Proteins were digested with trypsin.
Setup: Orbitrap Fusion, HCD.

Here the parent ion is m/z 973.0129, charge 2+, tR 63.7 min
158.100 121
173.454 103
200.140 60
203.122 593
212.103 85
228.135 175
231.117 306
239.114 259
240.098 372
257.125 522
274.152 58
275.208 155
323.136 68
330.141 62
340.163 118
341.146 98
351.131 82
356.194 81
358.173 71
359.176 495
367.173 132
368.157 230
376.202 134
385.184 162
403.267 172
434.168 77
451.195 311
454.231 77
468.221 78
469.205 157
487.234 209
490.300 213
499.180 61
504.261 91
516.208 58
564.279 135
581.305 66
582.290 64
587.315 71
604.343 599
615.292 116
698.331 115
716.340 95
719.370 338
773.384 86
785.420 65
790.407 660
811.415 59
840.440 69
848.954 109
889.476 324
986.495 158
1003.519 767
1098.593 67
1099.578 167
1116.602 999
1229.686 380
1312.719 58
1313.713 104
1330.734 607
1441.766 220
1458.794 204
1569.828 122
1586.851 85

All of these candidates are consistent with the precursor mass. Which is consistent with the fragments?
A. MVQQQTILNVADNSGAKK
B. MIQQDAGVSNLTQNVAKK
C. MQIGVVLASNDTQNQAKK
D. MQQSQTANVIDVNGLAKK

A, peptide MVQQQTILNVADNSGAKK.

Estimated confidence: 99%
Matched peaks:
y2+: 275.21
y4+: 403.27
y5+: 490.30
y6+: 604.34
y7+: 719.37
y8+: 790.41
y9+: 889.48
y10+: 1003.52
y11+: 1116.60
y12+: 1229.69
y13+: 1330.73
y14+: 1458.79
y15+: 1586.85
b2+: 231.12
b3+: 359.18
b4+: 487.23
b5+: 615.29
b6+: 716.34
y6-NH3+: 587.32
y8-NH3+: 773.38
y10-NH3+: 986.50
y11-H2O+: 1098.59
y11-NH3+: 1099.58
y13-H2O+: 1312.72
y13-NH3+: 1313.71
y14-NH3+: 1441.77
y15-NH3+: 1569.83
y15-NH3++: 785.42
y16-H2O++: 848.95
b6-H2O+: 698.33
b7-H2O+: 811.42
a2+: 203.12
AK internal: 200.14
VQ internal: 228.14
QQ internal: 257.13
NSGA internal: 330.14
QQT-H2O internal: 340.16
VQQ internal: 356.19
QQT internal: 358.17
QQQ internal: 385.18